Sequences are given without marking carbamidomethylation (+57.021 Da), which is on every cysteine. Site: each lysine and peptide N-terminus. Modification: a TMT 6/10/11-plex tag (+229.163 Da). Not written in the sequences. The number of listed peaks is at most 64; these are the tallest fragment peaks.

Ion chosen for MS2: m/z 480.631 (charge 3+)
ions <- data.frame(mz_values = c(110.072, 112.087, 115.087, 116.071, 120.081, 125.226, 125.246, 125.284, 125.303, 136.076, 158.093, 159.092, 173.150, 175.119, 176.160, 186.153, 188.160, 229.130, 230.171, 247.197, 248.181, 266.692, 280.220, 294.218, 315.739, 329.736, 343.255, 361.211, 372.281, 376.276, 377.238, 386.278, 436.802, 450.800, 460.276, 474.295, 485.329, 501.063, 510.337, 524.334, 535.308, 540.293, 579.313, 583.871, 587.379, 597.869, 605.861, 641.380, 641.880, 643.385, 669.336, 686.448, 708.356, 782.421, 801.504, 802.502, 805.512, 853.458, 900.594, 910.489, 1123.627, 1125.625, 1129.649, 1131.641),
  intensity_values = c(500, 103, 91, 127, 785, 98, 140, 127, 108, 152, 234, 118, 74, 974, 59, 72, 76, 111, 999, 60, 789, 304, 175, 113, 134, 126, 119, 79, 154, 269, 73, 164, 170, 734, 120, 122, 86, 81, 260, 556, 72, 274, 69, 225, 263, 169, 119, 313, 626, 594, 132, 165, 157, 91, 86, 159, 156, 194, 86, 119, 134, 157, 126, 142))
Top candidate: KALEFFAR
Estimated confidence: 99%
Chemical formula: C63[13C]8H112N14[15N]2O15
Intensity explained: 41%
Cleavages seen: 7 of 7
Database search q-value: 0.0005
Taxon: Gadus morhua
Peak annotations: whole tag at 230.171, y1+ at 175.119, immonium F at 120.081, b4++ at 450.800, b5++ at 524.334, y4+ at 540.293, y1-NH3+ at 158.093, y7+ at 853.458, b6++ at 597.869, b3++ at 386.278, y5+ at 669.336, b2++ at 329.736, b1++ at 294.218, y2-NH3+ at 229.130, immonium R-NH3 at 112.087, y6+ at 782.421, b4+ at 900.594

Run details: The sample was taken from Gadus morhua. Liver lysed in urea, trypsin digested, TMT 10-plex labelled, high-pH reversed-phase fractionated into 8 fractions, 2-hour nano-LC gradient, Q Exactive HF. Sample conditions: material: liver. Peptides were produced with trypsin as the protease. Acquired with HCD fragmentation.